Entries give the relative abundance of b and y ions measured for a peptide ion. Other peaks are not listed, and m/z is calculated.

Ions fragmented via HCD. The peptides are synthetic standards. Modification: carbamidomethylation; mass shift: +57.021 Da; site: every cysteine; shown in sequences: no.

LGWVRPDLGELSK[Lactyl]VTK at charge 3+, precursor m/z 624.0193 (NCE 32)
147.113|20 (y1)
171.113|29 (b2)
248.160|30 (y2)
306.684|1 (b5^2)
317.692|2 (y5^2)
347.229|15 (y3)
357.192|11 (b3)
374.234|4 (y6^2)
412.724|4 (b7^2)
456.261|1 (b4)
467.266|1 (y8^2)
469.266|3 (b8^2)
497.777|1 (b9^2)
547.345|12 (y4)
562.298|4 (b10^2)
612.362|5 (b5)
618.840|1 (b11^2)
629.848|3 (y11^2)
634.377|37 (y5)
707.899|16 (y12^2)
747.461|26 (y6)
757.433|43 (y13^2)
762.414|3 (b13^2)
824.441|18 (b7)
850.473|42 (y14^2)
876.504|8 (y7)
878.983|100 (y15^2)
933.525|11 (y8)
937.525|3 (b8)
994.547|11 (b9)
1046.609|4 (y9)
1123.589|14 (b10)
1161.636|1 (y10)
1236.674|1 (b11)
1258.689|5 (y11)
1323.706|1 (b12)
1523.822|1 (b13)

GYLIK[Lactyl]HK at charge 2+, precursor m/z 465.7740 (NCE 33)
147.113|93 (y1)
221.092|94 (b2)
284.172|100 (y2)
334.176|25 (b3)
484.288|92 (y3)
597.372|61 (y4)
710.456|36 (y5)

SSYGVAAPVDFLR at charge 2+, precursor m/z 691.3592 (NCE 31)
175.071|5 (b2)
175.119|19 (y1)
288.203|1 (y2)
338.135|4 (b3)
373.713|6 (y6^2)
395.156|25 (b4)
435.271|19 (y3)
494.225|6 (b5)
494.285|1 (y9^2)
550.298|3 (y4)
565.262|4 (b6)
636.299|1 (b7)
649.367|2 (y5)
746.420|72 (y6)
817.457|53 (y7)
888.494|100 (y8)
987.562|12 (y9)
1044.584|35 (y10)
1094.515|3 (b11)
1207.647|4 (y11)
1294.679|1 (y12)

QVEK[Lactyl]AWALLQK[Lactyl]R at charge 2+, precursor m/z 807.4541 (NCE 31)
175.119|100 (y1)
228.134|19 (b2)
357.177|12 (b3)
375.235|20 (y2)
503.294|12 (y3)
557.293|3 (b4)
616.378|16 (y4)
620.340|6 (b10^2)
729.462|25 (y5)
743.425|5 (y11^2)
800.499|15 (y6)
885.446|3 (b7)
986.578|25 (y7)
998.531|6 (b8)
1239.673|2 (b10)

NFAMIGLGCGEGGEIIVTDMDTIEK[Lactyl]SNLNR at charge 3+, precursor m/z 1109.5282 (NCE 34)
175.119|43 (y1)
262.119|76 (b2)
289.162|25 (y2)
333.156|100 (b3)
402.246|18 (y3)
464.196|48 (b4)
516.289|36 (y4)
577.280|9 (b5)
603.321|96 (y5)
634.302|13 (b6)
747.386|9 (b7)
803.437|55 (y6)
932.480|91 (y7)
1045.564|36 (y8)
1146.611|53 (y9)
1261.638|50 (y10)
1392.679|29 (y11)
1507.706|39 (y12)
1608.753|39 (y13)
1707.822|29 (y14)

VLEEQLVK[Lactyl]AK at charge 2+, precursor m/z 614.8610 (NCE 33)
147.113|39 (y1)
213.160|60 (b2)
218.150|25 (y2)
342.202|12 (b3)
418.266|79 (y3)
471.245|4 (b4)
517.334|50 (y4)
565.327|2 (y9^2)
599.304|12 (b5)
630.419|42 (y5)
712.388|4 (b6)
758.477|28 (y6)
887.520|55 (y7)
1016.562|100 (y8)
1129.646|17 (y9)